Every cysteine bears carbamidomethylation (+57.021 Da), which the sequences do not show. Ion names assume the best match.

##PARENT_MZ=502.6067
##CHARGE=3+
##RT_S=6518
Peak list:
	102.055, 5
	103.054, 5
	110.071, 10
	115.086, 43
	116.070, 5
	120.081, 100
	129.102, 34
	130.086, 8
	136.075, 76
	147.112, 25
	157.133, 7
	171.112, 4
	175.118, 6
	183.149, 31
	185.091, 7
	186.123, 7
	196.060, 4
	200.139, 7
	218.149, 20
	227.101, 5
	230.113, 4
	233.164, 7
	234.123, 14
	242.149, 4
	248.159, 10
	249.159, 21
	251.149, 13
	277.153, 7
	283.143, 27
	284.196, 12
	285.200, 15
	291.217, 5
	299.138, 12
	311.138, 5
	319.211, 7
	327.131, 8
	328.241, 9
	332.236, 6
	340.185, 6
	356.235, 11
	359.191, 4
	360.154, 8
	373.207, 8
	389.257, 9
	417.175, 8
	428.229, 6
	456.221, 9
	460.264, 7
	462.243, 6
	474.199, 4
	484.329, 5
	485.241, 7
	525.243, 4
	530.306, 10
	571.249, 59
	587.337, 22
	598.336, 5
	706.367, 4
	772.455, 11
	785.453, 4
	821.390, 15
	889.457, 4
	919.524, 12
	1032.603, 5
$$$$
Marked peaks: 120.081 (F immonium) | 136.075 (Y immonium) | 129.102 (y1-H2O) | 283.143 (a2) | 147.112 (y1) | 587.337 (y5) | 919.524 (y8) | 772.455 (y7) | 248.159 (y2) | 130.086 (y1-NH3) | 460.264 (y8++) | 340.185 (internal-PIE) | 1032.603 (y9) | 102.055 (E immonium) | 311.138 (b2) | 116.070 (y2-NH3++) | 598.336 (y10++) | 474.199 (b3) | 359.191 (y3-H2O)
Top candidate: FYYLFGKPIETK
P(correct): 0.99
Next best: -
Modifications: none | Formula: C76H108N14O18 | Calculated monoisotopic mass: 1504.7966 Da | Precursor neutral mass: 1504.798 Da

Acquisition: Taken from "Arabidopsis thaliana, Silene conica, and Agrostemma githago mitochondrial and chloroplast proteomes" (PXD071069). Experimental condition: organism: Arabidopsis thaliana; strain: Col-0; material: purified chloroplasts from rosette leaves; time: about 9 weeks after sowing; medium: potting mix, short day (10 h light); extract: PreOmics iST lysis, S-trap tryptic digest. Proteins were proteolysed with trypsin. Data were collected with HCD fragmentation on Q Exactive HF.